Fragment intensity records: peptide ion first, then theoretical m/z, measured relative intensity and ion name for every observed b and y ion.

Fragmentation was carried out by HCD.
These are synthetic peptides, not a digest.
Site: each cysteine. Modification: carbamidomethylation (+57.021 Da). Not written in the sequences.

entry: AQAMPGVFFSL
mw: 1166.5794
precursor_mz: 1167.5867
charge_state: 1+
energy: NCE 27
mzs: [200.1030, 219.1339, 271.1401, 402.1806, 513.2708, 655.3232, 766.4134, 802.3916, 897.4539, 949.4600, 1036.4921]
intensities: [3, 2, 19, 7, 3, 16, 100, 8, 8, 8, 3]
ion: ["b2", "y2", "b3", "b4", "y4", "b7", "y7", "b8", "y8", "b9", "b10"]

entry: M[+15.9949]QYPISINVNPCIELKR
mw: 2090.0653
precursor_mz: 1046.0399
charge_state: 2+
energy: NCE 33
mzs: [175.1190, 276.1013, 303.2139, 416.2980, 439.1646, 536.2173, 545.3406, 649.3014, 658.4246, 721.8928, 736.3334, 818.4553, 826.9612, 849.4175, 908.4929, 915.5081, 1029.5510, 1128.6194, 1242.6624, 1355.7463, 1442.7784, 1555.8624, 1652.9153]
intensities: [19, 77, 2, 12, 100, 2, 10, 7, 3, 3, 2, 7, 25, 2, 19, 51, 44, 15, 45, 17, 35, 2, 40]
ion: ["y1", "b2", "y2", "y3", "b3", "b4", "y4", "b5", "y5", "y12^2+", "b6", "y6", "y14^2+", "b7", "y15^2+", "y7", "y8", "y9", "y10", "y11", "y12", "y13", "y14"]

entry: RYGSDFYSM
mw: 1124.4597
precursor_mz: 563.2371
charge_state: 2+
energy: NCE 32
mzs: [150.0583, 237.0903, 320.1717, 400.1537, 464.2252, 488.7116, 579.2521, 726.3206, 889.3839, 976.4159]
intensities: [63, 68, 1, 2, 2, 3, 100, 93, 56, 17]
ion: ["y1", "y2", "b2", "y3", "b4", "b8^2+", "b5", "b6", "b7", "b8"]

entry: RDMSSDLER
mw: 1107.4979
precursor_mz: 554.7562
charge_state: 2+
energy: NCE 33
mzs: [175.1190, 272.1353, 304.1616, 403.1758, 417.2456, 490.2079, 577.2399, 619.3046, 692.2668, 706.3366, 805.3509, 837.3771, 934.3935, 952.4041]
intensities: [84, 16, 3, 5, 87, 2, 5, 3, 100, 10, 22, 23, 33, 23]
ion: ["y1", "b2", "y2", "b3", "y3", "b4", "b5", "y5", "b6", "y6", "b7", "y7", "b8", "y8"]

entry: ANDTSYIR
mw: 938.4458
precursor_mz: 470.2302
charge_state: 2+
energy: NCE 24
mzs: [175.1190, 186.0873, 288.2030, 301.1143, 402.1619, 434.7116, 451.2664, 538.2984, 639.3461, 754.3730, 868.4159]
intensities: [14, 45, 11, 19, 6, 8, 27, 88, 54, 100, 8]
ion: ["y1", "b2", "y2", "b3", "b4", "y7^2+", "y3", "y4", "y5", "y6", "y7"]

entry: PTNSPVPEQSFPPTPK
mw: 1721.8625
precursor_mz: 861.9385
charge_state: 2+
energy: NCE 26
mzs: [199.1077, 244.1656, 313.1506, 400.1827, 442.2660, 497.2354, 539.3188, 564.2902, 596.3038, 662.3508, 686.3872, 705.8668, 762.8883, 773.4192, 813.4121, 822.3992, 901.4778, 950.4578, 1030.5204, 1127.5731, 1184.5582, 1226.6416, 1323.6943, 1410.7263, 1479.7114, 1524.7693]
intensities: [8, 22, 14, 42, 3, 9, 58, 9, 47, 11, 5, 7, 7, 6, 2, 2, 5, 2, 2, 100, 15, 7, 55, 8, 5, 2]
ion: ["b2", "y2", "b3", "b4", "y4", "b5", "y5", "y10^2+", "b6", "y12^2+", "y6", "y13^2+", "y14^2+", "y7", "y15^2+", "b8", "y8", "b9", "y9", "y10", "b11", "y11", "y12", "y13", "b14", "y14"]

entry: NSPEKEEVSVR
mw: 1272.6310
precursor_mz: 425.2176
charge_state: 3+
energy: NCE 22
mzs: [202.0822, 274.1874, 361.2194, 423.7376, 460.2878, 488.2589, 536.7853, 580.3013, 589.3304, 718.3730, 846.4680]
intensities: [15, 1, 12, 3, 5, 3, 100, 7, 2, 3, 2]
ion: ["b2", "y2", "y3", "y7^2+", "y4", "y8^2+", "y9^2+", "y10^2+", "y5", "y6", "y7"]

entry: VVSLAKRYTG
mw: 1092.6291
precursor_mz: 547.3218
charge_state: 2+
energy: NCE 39
mzs: [177.0870, 199.1441, 286.1761, 348.1954, 404.7374, 448.2534, 496.2514, 497.7876, 624.3464, 695.3835, 808.4676, 895.4996, 994.5680]
intensities: [2, 32, 12, 9, 11, 32, 10, 13, 20, 53, 18, 100, 9]
ion: ["y2", "b2", "b3", "y6^2+", "y7^2+", "y8^2+", "y4", "y9^2+", "y5", "y6", "y7", "y8", "y9"]